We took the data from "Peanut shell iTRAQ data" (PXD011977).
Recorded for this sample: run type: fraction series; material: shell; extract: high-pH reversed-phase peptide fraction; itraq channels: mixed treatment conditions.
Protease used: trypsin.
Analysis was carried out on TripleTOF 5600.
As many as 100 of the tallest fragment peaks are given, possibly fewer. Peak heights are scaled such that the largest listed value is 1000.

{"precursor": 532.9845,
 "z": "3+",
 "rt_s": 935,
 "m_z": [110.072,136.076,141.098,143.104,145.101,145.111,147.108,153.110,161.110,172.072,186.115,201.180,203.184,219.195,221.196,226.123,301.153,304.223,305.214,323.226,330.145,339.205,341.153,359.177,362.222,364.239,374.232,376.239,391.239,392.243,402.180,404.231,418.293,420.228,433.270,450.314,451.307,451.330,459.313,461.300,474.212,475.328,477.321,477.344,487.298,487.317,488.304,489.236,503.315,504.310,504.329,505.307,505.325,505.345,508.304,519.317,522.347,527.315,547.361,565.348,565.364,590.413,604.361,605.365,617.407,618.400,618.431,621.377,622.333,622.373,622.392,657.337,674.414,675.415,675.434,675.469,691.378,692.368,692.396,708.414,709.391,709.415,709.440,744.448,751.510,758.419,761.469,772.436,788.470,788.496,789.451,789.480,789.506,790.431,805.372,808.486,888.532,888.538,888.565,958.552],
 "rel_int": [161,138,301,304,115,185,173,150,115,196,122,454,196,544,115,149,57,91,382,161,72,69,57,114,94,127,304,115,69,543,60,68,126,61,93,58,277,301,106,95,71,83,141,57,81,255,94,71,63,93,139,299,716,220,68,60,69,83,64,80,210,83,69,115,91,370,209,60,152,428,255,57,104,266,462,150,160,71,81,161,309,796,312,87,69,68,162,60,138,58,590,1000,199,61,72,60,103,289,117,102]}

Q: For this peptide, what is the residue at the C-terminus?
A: The residue is lysine (K).

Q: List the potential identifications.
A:
1) (itraq8)-SLLGNVSGNK(itraq8) - very high

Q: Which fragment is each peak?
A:
301.153  int(NVS)
305.214  intact tag
392.243  b1
487.317  b2-H2O
505.325  b2
527.315  precursor-NH3^3+
565.364  y2
590.413  a3
605.365  y3-NH3
622.373  y3
675.434  b4
692.396  y4-NH3
709.415  y4
772.436  b5-NH3
789.480  b5
808.486  y5
888.538  b6
958.552  b7-NH3

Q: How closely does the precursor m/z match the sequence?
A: The calculated value is m/z 532.9892, and the resulting error is -8.7 ppm.

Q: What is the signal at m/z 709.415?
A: You are looking at y4 at m/z 709.415, which corresponds to the last 4 residues (SGNK), charge 1+.

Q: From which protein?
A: Band 7 domain-containing protein (Ahy_A02g009817, A0A445EIG7), residues 354 to 363 (shared; other genes: 3).

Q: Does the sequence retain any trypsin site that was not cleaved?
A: Zero.